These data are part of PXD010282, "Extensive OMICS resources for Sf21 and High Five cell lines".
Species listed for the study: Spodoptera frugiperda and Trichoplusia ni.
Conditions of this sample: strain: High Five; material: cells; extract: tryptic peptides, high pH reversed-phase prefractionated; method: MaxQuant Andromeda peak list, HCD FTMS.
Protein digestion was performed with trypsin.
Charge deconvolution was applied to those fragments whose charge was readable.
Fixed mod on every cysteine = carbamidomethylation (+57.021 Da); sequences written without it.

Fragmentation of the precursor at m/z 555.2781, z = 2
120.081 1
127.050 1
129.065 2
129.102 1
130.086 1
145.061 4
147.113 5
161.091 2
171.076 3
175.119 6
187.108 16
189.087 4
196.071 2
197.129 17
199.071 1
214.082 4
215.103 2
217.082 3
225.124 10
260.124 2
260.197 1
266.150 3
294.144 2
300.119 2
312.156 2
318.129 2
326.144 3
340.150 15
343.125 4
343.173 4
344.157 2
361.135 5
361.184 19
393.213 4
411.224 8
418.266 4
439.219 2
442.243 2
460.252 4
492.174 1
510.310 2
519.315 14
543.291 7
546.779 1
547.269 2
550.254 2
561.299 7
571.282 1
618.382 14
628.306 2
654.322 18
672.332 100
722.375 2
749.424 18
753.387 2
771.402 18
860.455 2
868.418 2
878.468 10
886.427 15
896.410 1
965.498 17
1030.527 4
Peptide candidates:
* (carb)-TSEMVTSAIK | 85%
Formula: C45H80N12O18S | Theoretical neutral mass: 1108.5434 Da | Error: -1.6 ppm | Bonds covered: 8 of 9 | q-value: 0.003 | Protein: Histone H1C-like (LOC113507344, A0A7E5X0Q8) | Organism: Trichoplusia ni | Precursor neutral mass: 1108.542 Da | Order taken from the database: S7-A8
Fragment ions:
749.42  y7
965.50  y9
519.32  y5
618.38  y6
878.47  y8
361.14  b3
147.11  y1
145.06  b1
418.27  y4
214.08  b2-H2O
343.13  b3-H2O
260.12  int. TSA
860.46  y8-H2O
260.20  y2
129.10  y1-H2O
130.09  y1-NH3
492.17  b4